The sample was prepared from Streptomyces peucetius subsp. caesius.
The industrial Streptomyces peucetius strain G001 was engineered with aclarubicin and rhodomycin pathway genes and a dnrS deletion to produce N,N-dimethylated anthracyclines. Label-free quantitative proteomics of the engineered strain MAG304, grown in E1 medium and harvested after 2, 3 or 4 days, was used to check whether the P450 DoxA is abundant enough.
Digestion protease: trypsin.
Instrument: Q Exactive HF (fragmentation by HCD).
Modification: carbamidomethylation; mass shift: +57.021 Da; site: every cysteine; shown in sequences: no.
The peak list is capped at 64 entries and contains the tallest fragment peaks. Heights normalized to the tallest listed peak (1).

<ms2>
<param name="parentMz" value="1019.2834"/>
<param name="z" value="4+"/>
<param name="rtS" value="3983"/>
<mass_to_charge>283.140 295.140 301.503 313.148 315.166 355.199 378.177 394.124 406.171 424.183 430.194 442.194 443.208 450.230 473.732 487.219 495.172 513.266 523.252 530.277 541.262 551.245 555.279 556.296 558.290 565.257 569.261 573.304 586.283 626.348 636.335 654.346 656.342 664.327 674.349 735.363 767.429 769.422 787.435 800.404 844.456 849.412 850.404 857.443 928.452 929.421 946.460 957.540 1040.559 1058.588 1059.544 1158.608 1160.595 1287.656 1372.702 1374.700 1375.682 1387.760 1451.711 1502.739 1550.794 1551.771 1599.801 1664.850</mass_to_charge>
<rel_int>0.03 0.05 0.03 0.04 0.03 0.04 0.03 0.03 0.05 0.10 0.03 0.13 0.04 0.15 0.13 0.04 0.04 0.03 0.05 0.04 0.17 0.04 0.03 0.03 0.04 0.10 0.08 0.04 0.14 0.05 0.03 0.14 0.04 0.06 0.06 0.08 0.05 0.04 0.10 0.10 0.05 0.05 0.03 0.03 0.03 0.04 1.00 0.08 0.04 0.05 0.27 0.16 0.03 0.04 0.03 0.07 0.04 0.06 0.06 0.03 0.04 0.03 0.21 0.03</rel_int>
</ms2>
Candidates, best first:
1. TNVDGVPEKFATLGLTYDDVLLLPGASEVLPNAVDTSSR 0.90
Theoretical neutral mass: 4073.0845 Da; Explained intensity: 69%; Bonds covered: 17 of 38; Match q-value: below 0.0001; Source protein: Inosine-5'-monophosphate dehydrogenase (guaB, A0ABY6IA49); Residues: 2-40; Species: Streptomyces peucetius; Stretches of unproven order: T1-V3, P7-L13, G14-L23, G25-A26, T36-R39
Assignments:
- y9, 946.460
- y10, 1059.544
- y16, 1599.801
- PGASEV internal, 541.262
- y11, 1158.608
- y4, 450.230
- b6, 586.283
- PGASE internal, 442.194
- y9(2+), 473.732
- y5, 565.257
- y16(2+), 800.404
- y7, 735.363
- b6-NH3, 569.261
- y13, 1374.700
- y6, 664.327
- PEKFAT internal, 674.349
- y8, 849.412
- PGAS internal, 313.148
- PEK internal, 355.199
- y12, 1287.656
- y10(2+), 530.277
- a6, 558.290
- b5, 487.219
- PEKFA internal, 573.304
- TYDD internal, 495.172
- b13, 1372.702
- b4, 430.194
- b3, 315.166
- y9-H2O, 928.452
- YDD internal, 394.124
- PNA internal, 283.140
- y15, 1502.739